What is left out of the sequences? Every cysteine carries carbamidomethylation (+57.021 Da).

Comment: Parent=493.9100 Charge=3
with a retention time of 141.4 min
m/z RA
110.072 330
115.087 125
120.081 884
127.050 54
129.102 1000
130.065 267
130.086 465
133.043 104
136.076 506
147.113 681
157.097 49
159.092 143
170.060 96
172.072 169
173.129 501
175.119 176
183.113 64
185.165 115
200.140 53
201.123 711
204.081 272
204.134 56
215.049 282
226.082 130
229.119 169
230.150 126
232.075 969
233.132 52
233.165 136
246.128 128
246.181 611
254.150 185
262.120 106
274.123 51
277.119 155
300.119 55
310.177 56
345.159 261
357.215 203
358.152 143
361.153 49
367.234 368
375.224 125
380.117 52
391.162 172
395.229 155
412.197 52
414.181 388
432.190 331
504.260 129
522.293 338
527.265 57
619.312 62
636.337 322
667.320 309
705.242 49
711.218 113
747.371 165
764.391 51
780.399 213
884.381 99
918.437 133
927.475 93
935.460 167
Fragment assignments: 147.113 (y1); 246.181 (y2); 375.224 (y3); 522.293 (y4); 636.337 (y5); 764.391 (y6); 935.460 (y8); 232.075 (b2); 345.159 (b3); 432.190 (b4); 129.102 (y1-H2O); 130.086 (y1-NH3); 357.215 (y3-H2O); 619.312 (y5-NH3); 747.371 (y6-NH3); 918.437 (y8-NH3); 414.181 (b4-H2O); 527.265 (b5-H2O); 204.081 (a2); 172.072 (internal-GN); 173.129 (internal-IS-CO); 183.113 (internal-IS-H2O); 201.123 (internal-IS); 229.119 (internal-EV); 246.128 (internal-CI-CO); 262.120 (internal-NF); 274.123 (internal-CI); 277.119 (internal-FE); 361.153 (internal-CIS); 391.162 (internal-NFE); 120.081 (F immonium); 133.043 (C(cam) immonium)
Likeliest peptide: ACISIGNQNFEVK, strong
Molecular formula: C63H102N18O21S
Monoisotopic mass: 1478.7188 Da
Precursor mass error: -7.1 ppm
Explained intensity: 67%
Cleavages seen: 10 of 12
Source protein: Dual specificity mitogen-activated protein kinase kinase 6 (MAP2K6, P52564)
Position in protein: 37-49

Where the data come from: Biological source: Homo sapiens. Recorded for this sample: strain: HEK293T; material: cells; method: Q Exactive, data-dependent MS/MS. Digest: trypsin. The experiment used HCD for fragmentation.